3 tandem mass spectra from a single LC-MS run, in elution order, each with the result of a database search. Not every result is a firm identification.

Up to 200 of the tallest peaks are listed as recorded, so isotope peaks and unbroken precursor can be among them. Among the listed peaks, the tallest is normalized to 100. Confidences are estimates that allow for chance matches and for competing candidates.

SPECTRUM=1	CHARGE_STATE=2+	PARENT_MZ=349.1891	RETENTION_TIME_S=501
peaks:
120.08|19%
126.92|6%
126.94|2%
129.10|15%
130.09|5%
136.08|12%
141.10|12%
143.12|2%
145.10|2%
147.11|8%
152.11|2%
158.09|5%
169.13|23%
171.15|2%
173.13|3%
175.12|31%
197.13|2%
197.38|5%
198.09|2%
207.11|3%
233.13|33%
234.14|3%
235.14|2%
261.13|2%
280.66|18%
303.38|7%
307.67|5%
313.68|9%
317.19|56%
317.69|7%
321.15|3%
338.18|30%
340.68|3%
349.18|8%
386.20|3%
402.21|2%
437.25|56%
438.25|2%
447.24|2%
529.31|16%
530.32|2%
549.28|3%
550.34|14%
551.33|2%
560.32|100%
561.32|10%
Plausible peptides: none found

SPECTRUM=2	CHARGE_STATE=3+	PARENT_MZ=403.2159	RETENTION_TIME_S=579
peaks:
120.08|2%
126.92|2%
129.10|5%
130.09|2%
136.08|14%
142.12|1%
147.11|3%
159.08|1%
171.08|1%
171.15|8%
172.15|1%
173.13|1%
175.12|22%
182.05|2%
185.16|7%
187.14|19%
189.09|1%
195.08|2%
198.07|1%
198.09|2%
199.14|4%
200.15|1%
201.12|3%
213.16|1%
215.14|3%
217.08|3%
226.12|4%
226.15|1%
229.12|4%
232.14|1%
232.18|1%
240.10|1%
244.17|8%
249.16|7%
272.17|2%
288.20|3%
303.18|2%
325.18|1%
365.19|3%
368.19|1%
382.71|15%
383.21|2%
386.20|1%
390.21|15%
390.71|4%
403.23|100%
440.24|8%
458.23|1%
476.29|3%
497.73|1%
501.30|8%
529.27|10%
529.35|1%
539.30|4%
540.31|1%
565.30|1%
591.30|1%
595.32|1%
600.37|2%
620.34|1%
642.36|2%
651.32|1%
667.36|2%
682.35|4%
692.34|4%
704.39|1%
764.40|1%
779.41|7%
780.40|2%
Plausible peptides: not identified

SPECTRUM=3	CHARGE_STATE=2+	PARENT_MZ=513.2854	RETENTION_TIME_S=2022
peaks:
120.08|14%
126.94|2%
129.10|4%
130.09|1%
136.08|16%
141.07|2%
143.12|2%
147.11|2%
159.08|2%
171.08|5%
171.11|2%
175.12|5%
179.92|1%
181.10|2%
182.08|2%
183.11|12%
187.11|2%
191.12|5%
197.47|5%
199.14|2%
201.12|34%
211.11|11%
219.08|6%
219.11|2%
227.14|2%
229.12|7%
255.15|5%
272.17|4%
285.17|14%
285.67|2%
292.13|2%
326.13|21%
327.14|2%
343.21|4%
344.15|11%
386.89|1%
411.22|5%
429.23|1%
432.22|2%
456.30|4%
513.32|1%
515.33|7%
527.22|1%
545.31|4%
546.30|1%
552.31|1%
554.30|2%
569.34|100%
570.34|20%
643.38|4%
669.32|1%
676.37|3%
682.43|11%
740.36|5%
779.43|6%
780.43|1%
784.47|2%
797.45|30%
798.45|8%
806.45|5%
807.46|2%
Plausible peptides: no reliable match

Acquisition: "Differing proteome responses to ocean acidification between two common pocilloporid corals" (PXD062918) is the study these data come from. This sample is of Stylophora pistillata origin. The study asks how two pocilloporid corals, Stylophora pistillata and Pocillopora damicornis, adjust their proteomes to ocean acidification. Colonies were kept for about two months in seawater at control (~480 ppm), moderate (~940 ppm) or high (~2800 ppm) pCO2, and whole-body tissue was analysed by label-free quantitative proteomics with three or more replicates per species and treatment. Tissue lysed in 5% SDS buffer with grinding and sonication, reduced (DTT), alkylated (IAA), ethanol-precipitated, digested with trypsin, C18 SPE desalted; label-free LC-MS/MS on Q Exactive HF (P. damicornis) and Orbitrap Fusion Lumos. Experimental condition: material: whole body tissue; treatment: seawater pCO2 ~940 ppm; time: 62 days; medium: seawater at 28 C; method: Q Exactive HF, label-free. Enzyme used for proteolysis: trypsin. Fragmentation: HCD.